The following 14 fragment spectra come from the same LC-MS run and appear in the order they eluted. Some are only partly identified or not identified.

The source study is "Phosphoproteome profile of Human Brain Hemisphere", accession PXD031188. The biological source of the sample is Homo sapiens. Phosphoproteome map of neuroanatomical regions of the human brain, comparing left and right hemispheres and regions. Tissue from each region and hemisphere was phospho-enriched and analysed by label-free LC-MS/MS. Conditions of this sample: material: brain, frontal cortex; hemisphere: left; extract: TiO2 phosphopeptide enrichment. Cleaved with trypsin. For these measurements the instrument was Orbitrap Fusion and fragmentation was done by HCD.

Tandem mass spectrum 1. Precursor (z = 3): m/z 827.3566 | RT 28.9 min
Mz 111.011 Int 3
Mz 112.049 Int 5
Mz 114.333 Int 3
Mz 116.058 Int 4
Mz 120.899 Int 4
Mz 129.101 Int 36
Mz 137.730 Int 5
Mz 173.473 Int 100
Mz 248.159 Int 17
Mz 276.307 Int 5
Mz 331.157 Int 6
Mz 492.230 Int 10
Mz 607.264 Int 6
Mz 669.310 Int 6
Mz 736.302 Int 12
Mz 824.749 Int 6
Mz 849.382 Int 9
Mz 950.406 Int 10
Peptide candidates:
1. KSDGVKESSES[Phospho]TNTTIEDEDTK - less likely
2. KSDGVKESS[Phospho]ESTNTTIEDEDTK - less likely
3. KSDGVKES[Phospho]SESTNTTIEDEDTK - less likely
4. KSDGVKESSEST[Phospho]NTTIEDEDTK - less likely
Peak identities under the best match: 248.16 y2 | 492.23 y4 | 607.26 y5 | 736.30 y6 | 849.38 y7 | 331.16 b3 | 129.10 y1-H2O

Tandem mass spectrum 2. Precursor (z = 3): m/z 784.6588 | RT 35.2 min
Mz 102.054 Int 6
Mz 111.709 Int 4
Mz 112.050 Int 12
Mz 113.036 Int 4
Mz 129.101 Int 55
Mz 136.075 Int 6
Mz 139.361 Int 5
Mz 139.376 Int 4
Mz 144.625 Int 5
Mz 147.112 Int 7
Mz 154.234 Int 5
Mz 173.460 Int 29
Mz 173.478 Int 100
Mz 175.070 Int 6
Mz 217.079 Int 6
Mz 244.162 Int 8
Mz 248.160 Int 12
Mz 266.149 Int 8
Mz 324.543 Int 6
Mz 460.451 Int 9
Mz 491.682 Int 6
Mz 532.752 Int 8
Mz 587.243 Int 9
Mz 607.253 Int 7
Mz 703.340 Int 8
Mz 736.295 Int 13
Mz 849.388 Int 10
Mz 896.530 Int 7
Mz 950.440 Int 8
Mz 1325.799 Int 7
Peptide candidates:
1. SDGVKESS[Phospho]ESTNTTIEDEDTK - less likely
2. SDGVKESSES[Phospho]TNTTIEDEDTK - less likely
3. S[Phospho]DGVKESSESTNTTIEDEDTK - less likely
4. SDGVKES[Phospho]SESTNTTIEDEDTK - less likely
Peak identities under the best match: 147.11 y1 | 248.16 y2 | 607.25 y5 | 736.30 y6 | 849.39 y7 | 950.44 y8 | 129.10 y1-H2O | 491.68 b9-NH3++ | 175.07 a2 | 102.05 immonium E

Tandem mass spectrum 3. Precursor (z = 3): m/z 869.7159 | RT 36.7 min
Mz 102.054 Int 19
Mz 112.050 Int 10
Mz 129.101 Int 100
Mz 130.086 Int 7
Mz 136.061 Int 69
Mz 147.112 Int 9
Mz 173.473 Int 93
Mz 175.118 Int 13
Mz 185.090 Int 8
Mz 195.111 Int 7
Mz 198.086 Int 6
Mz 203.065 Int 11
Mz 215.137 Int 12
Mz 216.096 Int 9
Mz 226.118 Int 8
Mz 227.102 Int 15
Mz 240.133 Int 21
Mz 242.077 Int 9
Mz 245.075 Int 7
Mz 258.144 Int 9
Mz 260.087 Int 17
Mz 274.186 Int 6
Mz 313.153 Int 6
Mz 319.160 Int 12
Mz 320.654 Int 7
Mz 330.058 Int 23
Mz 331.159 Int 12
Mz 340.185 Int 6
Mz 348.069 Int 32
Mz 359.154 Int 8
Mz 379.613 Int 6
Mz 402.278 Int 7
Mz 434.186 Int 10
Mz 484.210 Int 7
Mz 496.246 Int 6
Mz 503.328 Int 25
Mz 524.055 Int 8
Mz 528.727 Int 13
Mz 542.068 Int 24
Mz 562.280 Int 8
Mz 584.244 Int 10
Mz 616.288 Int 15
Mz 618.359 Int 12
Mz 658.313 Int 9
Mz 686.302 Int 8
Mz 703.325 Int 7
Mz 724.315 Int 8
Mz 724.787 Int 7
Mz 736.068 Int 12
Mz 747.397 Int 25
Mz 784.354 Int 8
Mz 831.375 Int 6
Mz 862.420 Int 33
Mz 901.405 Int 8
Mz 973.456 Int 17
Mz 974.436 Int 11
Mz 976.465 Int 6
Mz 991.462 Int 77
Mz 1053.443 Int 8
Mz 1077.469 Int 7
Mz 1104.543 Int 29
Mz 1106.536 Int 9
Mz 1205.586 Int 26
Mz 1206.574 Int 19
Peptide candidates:
1. SDGVKESSES[Phospho]TNTTIEDEDTKVR - less likely
2. SDGVKESS[Phospho]ESTNTTIEDEDTKVR - less likely
3. SDGVKESSEST[Phospho]NTTIEDEDTKVR - less likely
4. SDGVKESSESTNT[Phospho]TIEDEDTKVR - less likely
Peak identities under the best match: 175.12 y1 | 274.19 y2 | 402.28 y3 | 503.33 y4 | 618.36 y5 | 747.40 y6 | 862.42 y7 | 991.46 y8 | 1104.54 y9 | 1205.59 y10 | 203.07 b2 | 260.09 b3 | 359.15 b4 | 616.29 b6 | 703.33 b7 | 973.46 y8-H2O | 974.44 y8-NH3 | 242.08 b3-H2O | 686.30 b7-NH3 | 331.16 a4 | 102.05 immonium E

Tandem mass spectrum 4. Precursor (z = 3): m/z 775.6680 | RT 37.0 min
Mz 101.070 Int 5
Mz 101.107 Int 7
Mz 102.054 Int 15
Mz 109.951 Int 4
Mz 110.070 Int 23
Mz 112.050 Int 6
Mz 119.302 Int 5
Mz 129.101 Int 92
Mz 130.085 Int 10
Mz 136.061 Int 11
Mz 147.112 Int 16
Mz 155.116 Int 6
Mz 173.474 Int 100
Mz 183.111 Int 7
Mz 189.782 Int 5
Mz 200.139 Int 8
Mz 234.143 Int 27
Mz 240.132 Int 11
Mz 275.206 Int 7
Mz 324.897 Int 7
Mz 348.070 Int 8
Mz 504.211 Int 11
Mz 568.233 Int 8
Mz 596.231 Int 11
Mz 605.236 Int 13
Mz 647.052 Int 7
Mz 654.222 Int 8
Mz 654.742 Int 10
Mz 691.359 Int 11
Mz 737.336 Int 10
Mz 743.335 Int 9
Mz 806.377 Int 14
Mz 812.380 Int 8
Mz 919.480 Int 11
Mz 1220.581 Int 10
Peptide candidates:
1. KANDES[Phospho]NEHSDVIDSQELSK - more likely than not
2. KANDESNEHS[Phospho]DVIDSQELSK - less likely
Peak identities under the best match: 147.11 y1 | 234.14 y2 | 691.36 y6 | 806.38 y7 | 919.48 y8 | 1220.58 y11 | 200.14 b2 | 654.22 b11++ | 129.10 y1-H2O | 130.09 y1-NH3 | 183.11 b2-NH3 | 504.21 b9-H3PO4++ | 605.24 b11-H3PO4++ | 101.11 a1 | 101.07 immonium Q | 102.05 immonium E | 110.07 immonium H

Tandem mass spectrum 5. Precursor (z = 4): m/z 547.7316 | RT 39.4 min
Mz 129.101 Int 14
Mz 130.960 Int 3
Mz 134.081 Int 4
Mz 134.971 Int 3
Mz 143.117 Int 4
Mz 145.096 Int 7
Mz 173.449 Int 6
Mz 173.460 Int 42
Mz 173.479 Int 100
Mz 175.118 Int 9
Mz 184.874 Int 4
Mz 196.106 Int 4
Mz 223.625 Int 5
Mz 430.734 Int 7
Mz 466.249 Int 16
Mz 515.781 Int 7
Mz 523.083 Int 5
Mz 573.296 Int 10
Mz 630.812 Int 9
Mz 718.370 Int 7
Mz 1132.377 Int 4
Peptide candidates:
1. TAKDS[Phospho]DDDDDVAVTVDRDR - about even
2. T[Phospho]AKDSDDDDDVAVTVDRDR - less likely
Peak identities under the best match: 175.12 y1 | 223.63 y3++ | 430.73 y7++ | 466.25 y8++ | 515.78 y9++ | 573.30 y10++ | 630.81 y11++ | 145.10 a2

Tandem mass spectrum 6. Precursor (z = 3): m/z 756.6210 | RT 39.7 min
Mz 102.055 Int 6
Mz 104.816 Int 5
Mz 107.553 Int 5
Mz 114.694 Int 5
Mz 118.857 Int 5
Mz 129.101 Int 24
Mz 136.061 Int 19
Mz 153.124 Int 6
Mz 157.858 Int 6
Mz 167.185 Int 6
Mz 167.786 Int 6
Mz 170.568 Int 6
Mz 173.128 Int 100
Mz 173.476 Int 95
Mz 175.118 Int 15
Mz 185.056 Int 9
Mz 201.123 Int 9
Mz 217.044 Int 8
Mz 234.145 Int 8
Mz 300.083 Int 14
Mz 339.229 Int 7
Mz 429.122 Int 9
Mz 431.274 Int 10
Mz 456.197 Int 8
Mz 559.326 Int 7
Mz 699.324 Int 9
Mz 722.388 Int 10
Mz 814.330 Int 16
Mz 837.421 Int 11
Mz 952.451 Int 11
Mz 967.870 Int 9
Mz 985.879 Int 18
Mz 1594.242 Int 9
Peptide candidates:
1. SLDS[Phospho]DESEDEEDDYQQKR - about even
2. SLDSDES[Phospho]EDEEDDYQQKR - less likely
3. S[Phospho]LDSDESEDEEDDYQQKR - less likely
Peak identities under the best match: 175.12 y1 | 431.27 y3 | 559.33 y4 | 722.39 y5 | 837.42 y6 | 952.45 y7 | 201.12 b2 | 173.13 a2 | 102.06 immonium E

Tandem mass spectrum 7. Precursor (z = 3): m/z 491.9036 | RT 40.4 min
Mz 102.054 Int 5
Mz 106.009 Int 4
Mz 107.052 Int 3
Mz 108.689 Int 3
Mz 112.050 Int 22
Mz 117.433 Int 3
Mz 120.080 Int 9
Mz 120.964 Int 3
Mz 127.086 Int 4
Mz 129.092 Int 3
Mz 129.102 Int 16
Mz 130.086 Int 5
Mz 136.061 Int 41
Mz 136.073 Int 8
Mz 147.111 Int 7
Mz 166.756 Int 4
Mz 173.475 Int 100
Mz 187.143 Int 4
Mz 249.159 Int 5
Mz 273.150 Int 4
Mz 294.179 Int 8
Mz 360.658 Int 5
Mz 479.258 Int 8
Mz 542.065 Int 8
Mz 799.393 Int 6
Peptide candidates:
1. KKS[Phospho]LDDEVNAFK - highly likely
Matched intensity: 20% | Bonds covered: 4 of 11 | Order not fixed by the main ion series: S3-V8, N9-A10
Peak identities: 147.11 y1 | 294.18 y2 | 479.26 y4 | 129.10 b2++ | 130.09 y1-NH3 | 102.05 immonium E | 120.08 immonium F

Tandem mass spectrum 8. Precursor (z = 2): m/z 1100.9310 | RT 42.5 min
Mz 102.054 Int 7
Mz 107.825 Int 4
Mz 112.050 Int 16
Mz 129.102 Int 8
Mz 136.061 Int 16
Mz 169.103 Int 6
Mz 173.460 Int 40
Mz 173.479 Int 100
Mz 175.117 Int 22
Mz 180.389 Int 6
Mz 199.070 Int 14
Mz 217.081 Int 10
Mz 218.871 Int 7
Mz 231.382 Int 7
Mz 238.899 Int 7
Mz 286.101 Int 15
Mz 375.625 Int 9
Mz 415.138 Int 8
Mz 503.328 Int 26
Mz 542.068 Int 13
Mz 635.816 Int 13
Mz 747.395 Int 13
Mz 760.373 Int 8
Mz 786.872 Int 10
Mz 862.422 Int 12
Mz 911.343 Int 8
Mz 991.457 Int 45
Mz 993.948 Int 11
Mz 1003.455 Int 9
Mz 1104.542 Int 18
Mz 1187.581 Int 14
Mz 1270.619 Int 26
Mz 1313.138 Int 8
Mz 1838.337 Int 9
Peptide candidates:
1. ESSES[Phospho]TNTT[Phospho]IEDEDTKVR - less likely
2. ESS[Phospho]ESTNTT[Phospho]IEDEDTKVR - less likely
3. ESSEST[Phospho]NTT[Phospho]IEDEDTKVR - less likely
Peak identities under the best match: 175.12 y1 | 503.33 y4 | 747.40 y6 | 862.42 y7 | 991.46 y8 | 1104.54 y9 | 217.08 b2 | 1187.58 y10-H3PO4 | 199.07 b2-H2O | 286.10 b3-H2O | 415.14 b4-H2O | 102.05 a1

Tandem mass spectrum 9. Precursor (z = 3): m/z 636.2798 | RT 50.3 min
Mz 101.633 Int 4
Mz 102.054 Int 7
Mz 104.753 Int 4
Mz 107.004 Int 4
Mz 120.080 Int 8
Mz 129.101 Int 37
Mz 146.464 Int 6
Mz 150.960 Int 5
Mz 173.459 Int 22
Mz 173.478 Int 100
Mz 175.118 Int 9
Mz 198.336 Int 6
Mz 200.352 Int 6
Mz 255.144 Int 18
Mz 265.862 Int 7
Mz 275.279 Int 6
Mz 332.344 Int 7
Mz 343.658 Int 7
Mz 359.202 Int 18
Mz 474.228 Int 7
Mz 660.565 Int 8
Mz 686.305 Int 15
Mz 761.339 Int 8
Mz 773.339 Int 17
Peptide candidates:
1. S[Phospho]GKYDLDFKSPDDPSR - highly likely
Matched intensity: 31% | Bonds covered: 5 of 15 | Order not fixed by the main ion series: S1-K9, P11-D12, P14-S15
Peak identities: 175.12 y1 | 359.20 y3 | 474.23 y4 | 686.31 y6 | 343.66 y6++ | 773.34 y7 | 255.14 b3-H3PO4 | 761.34 b7-H3PO4 | 120.08 immonium F

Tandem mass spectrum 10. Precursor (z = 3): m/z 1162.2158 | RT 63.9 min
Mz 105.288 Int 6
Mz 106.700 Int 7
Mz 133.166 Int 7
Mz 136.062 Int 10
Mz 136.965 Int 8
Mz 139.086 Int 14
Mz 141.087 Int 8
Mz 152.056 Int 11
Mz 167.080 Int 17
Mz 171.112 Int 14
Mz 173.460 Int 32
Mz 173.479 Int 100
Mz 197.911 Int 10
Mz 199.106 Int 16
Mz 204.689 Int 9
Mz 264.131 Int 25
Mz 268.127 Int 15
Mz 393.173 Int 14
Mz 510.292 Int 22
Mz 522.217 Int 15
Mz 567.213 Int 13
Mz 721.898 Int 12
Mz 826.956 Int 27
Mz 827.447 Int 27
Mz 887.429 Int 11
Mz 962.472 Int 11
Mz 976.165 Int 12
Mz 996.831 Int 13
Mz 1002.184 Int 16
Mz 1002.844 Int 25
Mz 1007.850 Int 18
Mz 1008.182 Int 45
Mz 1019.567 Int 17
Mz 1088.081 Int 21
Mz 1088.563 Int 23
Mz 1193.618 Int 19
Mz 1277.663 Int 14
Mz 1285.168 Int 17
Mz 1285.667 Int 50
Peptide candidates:
1. TPS[Phospho]PPEEPSPLPSPTAS[Phospho]PNHTLAPASPAPARPR - about even
2. TPS[Phospho]PPEEPSPLPS[Phospho]PTASPNHTLAPASPAPARPR - less likely
3. TPS[Phospho]PPEEPSPLPSPT[Phospho]ASPNHTLAPASPAPARPR - less likely
Peak identities under the best match: 1019.57 y10 | 510.29 y10++ | 826.96 y16++ | 1193.62 y23++ | 1285.67 y25++ | 199.11 b2 | 1088.08 y22-H3PO4++ | 1285.17 y26-H3PO4++ | 268.13 b3-H3PO4 | 171.11 a2

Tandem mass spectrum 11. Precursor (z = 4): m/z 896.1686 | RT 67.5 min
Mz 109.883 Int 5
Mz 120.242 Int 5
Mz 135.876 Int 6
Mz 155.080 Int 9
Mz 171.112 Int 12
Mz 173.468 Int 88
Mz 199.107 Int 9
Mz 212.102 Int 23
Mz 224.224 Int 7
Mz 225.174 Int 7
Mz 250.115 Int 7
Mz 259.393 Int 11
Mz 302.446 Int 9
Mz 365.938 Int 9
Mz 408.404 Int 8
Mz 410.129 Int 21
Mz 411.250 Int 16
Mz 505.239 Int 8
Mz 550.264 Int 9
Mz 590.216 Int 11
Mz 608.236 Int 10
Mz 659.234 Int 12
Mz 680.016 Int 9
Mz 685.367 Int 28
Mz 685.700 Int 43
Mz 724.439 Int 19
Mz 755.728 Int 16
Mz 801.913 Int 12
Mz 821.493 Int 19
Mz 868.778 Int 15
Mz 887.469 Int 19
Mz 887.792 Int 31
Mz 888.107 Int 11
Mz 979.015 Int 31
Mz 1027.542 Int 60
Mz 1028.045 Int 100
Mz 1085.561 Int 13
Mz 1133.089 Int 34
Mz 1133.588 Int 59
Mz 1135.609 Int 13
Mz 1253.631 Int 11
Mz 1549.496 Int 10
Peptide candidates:
1. [Gln->pyro-Glu]-QNS[Phospho]DPTSEGPGPSPNPPAWVRPDNEAPPKVPQR - about even
2. [Gln->pyro-Glu]-QNSDPTS[Phospho]EGPGPSPNPPAWVRPDNEAPPKVPQR - less likely
3. [Gln->pyro-Glu]-QNSDPTSEGPGPS[Phospho]PNPPAWVRPDNEAPPKVPQR - less likely
4. [Gln->pyro-Glu]-QNSDPT[Phospho]SEGPGPSPNPPAWVRPDNEAPPKVPQR - less likely
Peak identities under the best match: 724.44 y6 | 821.49 y7 | 411.25 y7++ | 1135.61 y10 | 979.02 y17++ | 1027.54 y18++ | 685.37 y18+++ | 1133.09 y20++ | 755.73 y20+++ | 1253.63 y23++ | 410.13 b4-H3PO4 | 212.10 internal-GPG | 685.70 y18+++ M+1 | 1028.05 y18++ M+1 | 1133.59 y20++ M+1

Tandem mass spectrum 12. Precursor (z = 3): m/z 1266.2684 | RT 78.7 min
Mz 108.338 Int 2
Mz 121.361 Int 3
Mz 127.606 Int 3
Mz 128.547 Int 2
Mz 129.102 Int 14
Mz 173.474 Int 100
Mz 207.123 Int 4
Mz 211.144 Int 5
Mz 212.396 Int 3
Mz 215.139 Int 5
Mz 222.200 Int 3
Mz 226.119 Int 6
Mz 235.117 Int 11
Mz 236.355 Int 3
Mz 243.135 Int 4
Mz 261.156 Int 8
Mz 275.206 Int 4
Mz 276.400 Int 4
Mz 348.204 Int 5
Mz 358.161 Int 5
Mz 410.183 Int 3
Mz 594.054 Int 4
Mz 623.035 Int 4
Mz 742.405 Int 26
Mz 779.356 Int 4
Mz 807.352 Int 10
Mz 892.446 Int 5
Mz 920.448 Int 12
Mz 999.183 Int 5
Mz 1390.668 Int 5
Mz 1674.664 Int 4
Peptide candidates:
1. IEDSQPHIPLIDDTDLEEDAALKQNSS[Phospho]PPSSLNK - about even
2. IEDSQPHIPLIDDTDLEEDAALKQNS[Phospho]SPPSSLNK - less likely
Peak identities under the best match: 261.16 y2 | 742.41 y7 | 1390.67 y25++ | 243.14 b2 | 358.16 b3 | 807.35 b7 | 920.45 b8 | 129.10 y1-H2O | 215.14 a2 | 348.20 internal-PHI

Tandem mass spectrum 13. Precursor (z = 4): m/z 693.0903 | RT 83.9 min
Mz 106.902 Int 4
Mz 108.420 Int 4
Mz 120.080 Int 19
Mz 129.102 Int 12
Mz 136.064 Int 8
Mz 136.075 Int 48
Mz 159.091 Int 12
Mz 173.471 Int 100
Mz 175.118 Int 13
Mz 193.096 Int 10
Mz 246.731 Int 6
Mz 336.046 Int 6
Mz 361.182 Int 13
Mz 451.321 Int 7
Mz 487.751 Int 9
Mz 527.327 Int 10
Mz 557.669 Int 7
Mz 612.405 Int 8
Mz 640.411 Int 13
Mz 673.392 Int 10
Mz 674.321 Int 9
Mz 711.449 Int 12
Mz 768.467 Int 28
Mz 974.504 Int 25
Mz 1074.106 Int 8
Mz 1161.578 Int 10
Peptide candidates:
1. SGRLLLAGYDDFNC[Carbamidomethyl]NVWDALKADR - highly likely
Matched intensity: 56% | Bonds covered: 10 of 23 | Order not fixed by the main ion series: S1-L5, Y9-D11, F12-N13, C14-V16, W17-D18, A19-K21, A22-D23
Peak identities: 175.12 y1 | 361.18 y3 | 673.39 y6 | 974.50 y8 | 487.75 y8++ | 674.32 y11++ | 527.33 b5 | 640.41 b6 | 711.45 b7 | 768.47 b8 | 1161.58 b11 | 120.08 immonium F | 136.08 immonium Y | 159.09 immonium W

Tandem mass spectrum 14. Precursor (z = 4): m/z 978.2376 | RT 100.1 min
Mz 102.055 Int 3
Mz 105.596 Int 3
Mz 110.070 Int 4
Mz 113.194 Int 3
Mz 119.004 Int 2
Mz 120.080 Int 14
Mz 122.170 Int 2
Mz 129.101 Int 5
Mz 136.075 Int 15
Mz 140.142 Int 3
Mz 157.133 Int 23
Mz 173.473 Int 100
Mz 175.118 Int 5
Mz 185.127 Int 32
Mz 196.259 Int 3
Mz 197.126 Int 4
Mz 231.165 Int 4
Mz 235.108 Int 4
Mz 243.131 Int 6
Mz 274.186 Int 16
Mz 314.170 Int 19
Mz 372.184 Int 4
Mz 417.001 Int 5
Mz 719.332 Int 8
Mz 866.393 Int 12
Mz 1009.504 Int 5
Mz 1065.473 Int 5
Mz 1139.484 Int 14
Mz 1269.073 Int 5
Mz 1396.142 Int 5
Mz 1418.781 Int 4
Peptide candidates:
1. ALEIFAYALQYFKEQALKELSDQAGSEFENSDVR - about even
Peak identities: 175.12 y1 | 274.19 y2 | 719.33 y6 | 866.39 y7 | 1139.48 y10 | 185.13 b2 | 314.17 b3 | 372.18 y3-NH3 | 157.13 a2 | 235.11 internal-AY | 243.13 internal-LE | 102.06 immonium E | 120.08 immonium F | 136.08 immonium Y